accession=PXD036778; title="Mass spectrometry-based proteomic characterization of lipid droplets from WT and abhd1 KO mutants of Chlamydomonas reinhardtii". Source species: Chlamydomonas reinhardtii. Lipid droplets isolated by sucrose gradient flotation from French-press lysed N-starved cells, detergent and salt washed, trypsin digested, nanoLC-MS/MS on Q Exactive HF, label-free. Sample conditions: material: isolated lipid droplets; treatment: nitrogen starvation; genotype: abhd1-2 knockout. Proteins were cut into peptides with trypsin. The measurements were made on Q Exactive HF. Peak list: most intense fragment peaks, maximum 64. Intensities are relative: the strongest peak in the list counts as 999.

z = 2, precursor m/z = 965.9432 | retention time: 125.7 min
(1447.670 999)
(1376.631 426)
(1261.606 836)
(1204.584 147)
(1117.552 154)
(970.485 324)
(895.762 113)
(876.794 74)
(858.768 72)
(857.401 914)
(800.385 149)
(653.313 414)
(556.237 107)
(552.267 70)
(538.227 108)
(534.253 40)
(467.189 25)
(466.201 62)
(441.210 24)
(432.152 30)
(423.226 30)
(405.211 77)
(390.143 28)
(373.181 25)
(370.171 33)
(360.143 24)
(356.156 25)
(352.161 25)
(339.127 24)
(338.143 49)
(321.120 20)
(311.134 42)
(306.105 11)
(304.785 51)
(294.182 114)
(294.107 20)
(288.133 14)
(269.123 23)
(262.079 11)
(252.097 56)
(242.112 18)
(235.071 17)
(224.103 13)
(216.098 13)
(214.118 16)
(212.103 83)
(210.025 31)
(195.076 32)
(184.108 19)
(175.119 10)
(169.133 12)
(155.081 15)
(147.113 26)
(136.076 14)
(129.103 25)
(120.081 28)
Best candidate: NPGSQADGSFLGFTEEFK - confident
Modifications: none
Monoisotopic mass: 1929.8745 Da
Precursor mass error: -1.4 ppm
Explained intensity: 89%
Bonds covered: 16 of 17
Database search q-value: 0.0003
Observed mass: 1929.872 Da
Residues whose order the peaks leave open: N1-P2
Assignments:
(1447.670 999) y13
(1376.631 426) y12
(1261.606 836) y11
(1204.584 147) y10
(1117.552 154) y9
(970.485 324) y8
(895.762 113) ?
(876.794 74) ?
(858.768 72) ?
(857.401 914) y7
(800.385 149) y6
(653.313 414) y5
(556.237 107) internal PGSQAD
(552.267 70) y4
(538.227 108) b6-NH3
(534.253 40) y4-H2O
(467.189 25) b5-NH3
(466.201 62) b5-H2O
(441.210 24) internal PGSQA
(432.152 30) ?
(423.226 30) y3
(405.211 77) y3-H2O
(390.143 28) ?
(373.181 25) ?
(370.171 33) internal PGSQ
(360.143 24) ?
(356.156 25) b4
(352.161 25) ?
(339.127 24) b4-NH3
(338.143 49) b4-H2O
(321.120 20) ?
(311.134 42) ?
(306.105 11) ?
(304.785 51) ?
(294.182 114) y2
(294.107 20) ?
(288.133 14) ?
(269.123 23) b3
(262.079 11) ?
(252.097 56) b3-NH3
(242.112 18) internal PGS
(235.071 17) ?
(224.103 13) internal PGS-H2O
(216.098 13) internal SQ
(214.118 16) ?
(212.103 83) b2
(210.025 31) ?
(195.076 32) b2-NH3
(184.108 19) a2
(175.119 10) ?
(169.133 12) ?
(155.081 15) internal PG
(147.113 26) y1
(136.076 14) ?
(129.103 25) y1-H2O
(120.081 28) immonium F